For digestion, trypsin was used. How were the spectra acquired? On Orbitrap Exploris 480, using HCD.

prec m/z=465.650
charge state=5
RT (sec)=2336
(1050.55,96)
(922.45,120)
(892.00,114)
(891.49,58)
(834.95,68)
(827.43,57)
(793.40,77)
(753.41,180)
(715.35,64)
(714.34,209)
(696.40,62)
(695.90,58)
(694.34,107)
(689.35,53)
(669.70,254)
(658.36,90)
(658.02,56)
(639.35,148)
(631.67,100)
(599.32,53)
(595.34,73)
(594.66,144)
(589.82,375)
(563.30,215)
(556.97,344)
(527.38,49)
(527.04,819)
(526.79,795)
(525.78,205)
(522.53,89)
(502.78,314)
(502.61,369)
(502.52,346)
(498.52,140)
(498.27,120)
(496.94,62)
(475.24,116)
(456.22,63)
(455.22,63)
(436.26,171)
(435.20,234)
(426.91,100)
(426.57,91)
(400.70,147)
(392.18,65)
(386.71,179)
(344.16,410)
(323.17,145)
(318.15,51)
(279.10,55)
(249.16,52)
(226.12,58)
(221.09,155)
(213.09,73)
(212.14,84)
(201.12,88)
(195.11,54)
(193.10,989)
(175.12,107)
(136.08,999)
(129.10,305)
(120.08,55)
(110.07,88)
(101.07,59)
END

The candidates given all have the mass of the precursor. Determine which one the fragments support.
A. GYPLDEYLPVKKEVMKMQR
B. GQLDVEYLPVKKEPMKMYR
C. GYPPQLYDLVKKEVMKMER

GYPPQLYDLVKKEVMKMER (C).

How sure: firm
Peak annotations: {"imm(Q)": 101.07, "imm(Y)": 136.08, "y1": 175.12, "a2": 193.10, "int. PP": 195.11, "b2": 221.09, "int. PQ": 226.12, "int. YD": 279.10, "b3": 318.15, "int. PPQ": 323.17, "int. LYD": 392.18, "y10^3": 426.57, "y10^3+i": 426.91, "y3": 435.20, "int. PPQL": 436.26, "y12^3": 502.61, "y8^2": 525.78, "y13^3": 556.97, "y4": 563.30, "y9^2": 589.82, "y14^3": 594.66, "int. PPQLY": 599.32, "y10^2": 639.35, "y16^3": 669.70, "y5": 694.34, "y11^2": 695.90, "y11^2+i": 696.40, "int. PPQLYD": 714.34, "y12^2": 753.41, "y6": 793.40, "y13^2": 834.95, "y14^2": 891.49, "y14^2+i": 892.00, "y7": 922.45, "y8": 1050.55}